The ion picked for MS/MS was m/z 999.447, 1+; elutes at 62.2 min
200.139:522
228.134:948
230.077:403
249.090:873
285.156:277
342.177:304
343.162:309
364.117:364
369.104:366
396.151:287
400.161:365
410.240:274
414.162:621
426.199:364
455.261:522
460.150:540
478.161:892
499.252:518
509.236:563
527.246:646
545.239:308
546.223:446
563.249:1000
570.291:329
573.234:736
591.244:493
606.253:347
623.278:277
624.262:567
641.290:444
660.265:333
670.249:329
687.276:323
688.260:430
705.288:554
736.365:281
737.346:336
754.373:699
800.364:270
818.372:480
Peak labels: 249.090 [b2 +M(+15.99)T], 364.117 [b3 +D], 478.161 [b5 +GG], 591.244 [b6 +L], 705.288 [b7 +N], 818.372 [b8 +L], 414.162 [b5-CH4SO], 460.150 [b5-H2O], 527.246 [b6-CH4SO], 573.234 [b6-H2O], 641.290 [b7-CH4SO], 687.276 [b7-H2O], 688.260 [b7-NH3], 754.373 [b8-CH4SO], 800.364 [b8-H2O], 563.249 [a6], 228.134 [int GGL], 230.077 [int DGG], 285.156 [int GLN], 342.177 [int GGLN], 343.162 [int DGGL]
What it could be:
1. M(+15.99)TDGGLNLY	0.99
Chemical formula: C42H66N10O16S | Share of listed intensity explained: 61% | Bonds covered: 6 of 8 | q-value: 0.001 | Protein match: Neuron navigator 3 (NAV3, Q8IVL0)

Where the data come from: Biological source: Homo sapiens. The study maps HLA class I peptides presented by primary hepatocytes isolated from liver tissue of patients with HBV infection and/or hepatocellular carcinoma, to find HBV-derived and tumour-associated antigen peptides for immunotherapy. Hepatocytes from tumour-free and tumour tissues were isolated without perfusion, HLA-I complexes were immunoprecipitated, and the eluted peptides were identified by LC-MS/MS. Experimental condition: extract: HLA-I bound peptides (immunoprecipitation). The peptides went into the measurement without being digested by a protease. Fragment spectra were generated by HCD and measured on Orbitrap Fusion Lumos.